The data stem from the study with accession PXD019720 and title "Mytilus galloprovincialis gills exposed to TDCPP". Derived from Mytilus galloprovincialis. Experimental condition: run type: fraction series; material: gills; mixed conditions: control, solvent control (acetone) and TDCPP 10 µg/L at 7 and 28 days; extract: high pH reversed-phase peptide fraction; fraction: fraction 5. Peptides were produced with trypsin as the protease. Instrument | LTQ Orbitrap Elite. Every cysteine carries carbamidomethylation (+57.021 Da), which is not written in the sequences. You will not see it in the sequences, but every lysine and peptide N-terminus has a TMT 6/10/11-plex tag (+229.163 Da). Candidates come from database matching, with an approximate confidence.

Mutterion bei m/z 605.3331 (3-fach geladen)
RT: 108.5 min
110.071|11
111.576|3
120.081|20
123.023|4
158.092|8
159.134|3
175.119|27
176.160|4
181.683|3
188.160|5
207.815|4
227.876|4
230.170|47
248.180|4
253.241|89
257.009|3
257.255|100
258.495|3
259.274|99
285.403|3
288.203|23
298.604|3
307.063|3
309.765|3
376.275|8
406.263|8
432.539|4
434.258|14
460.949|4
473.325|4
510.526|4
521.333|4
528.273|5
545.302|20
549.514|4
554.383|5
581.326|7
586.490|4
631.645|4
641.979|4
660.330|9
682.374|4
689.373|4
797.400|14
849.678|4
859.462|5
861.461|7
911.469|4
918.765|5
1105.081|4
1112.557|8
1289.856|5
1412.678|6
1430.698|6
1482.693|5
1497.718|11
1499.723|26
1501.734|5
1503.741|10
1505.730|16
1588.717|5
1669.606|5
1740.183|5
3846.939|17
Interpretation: GFFTDKDQEIR (high)
Mods: only the fixed ones | Molecular formula: C76[13C]8H130N18[15N]2O24 | Calculated monoisotopic mass: 1812.9776 Da | Precursor mass error: -0.1 ppm | Backbone bonds with an ion: 8 of 10 | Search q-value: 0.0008 | Protein: Transcription elongation factor SPT6 (MGAL_10B072936, A0A8B6C585) | Residues: 289-299 | Precursor neutral mass: 1812.977 Da | Order taken from the database: G1-F2, Q8-E9
Identified fragments: 230.170 = tag ion; 175.119 = y1; 288.203 = y2; 120.081 = imm(F); 545.302 = y4; 797.400 = b5; 434.258 = b2; 660.330 = y5; 406.263 = a2; 158.092 = y1-17; 581.326 = b3; 528.273 = y4-17; 682.374 = b4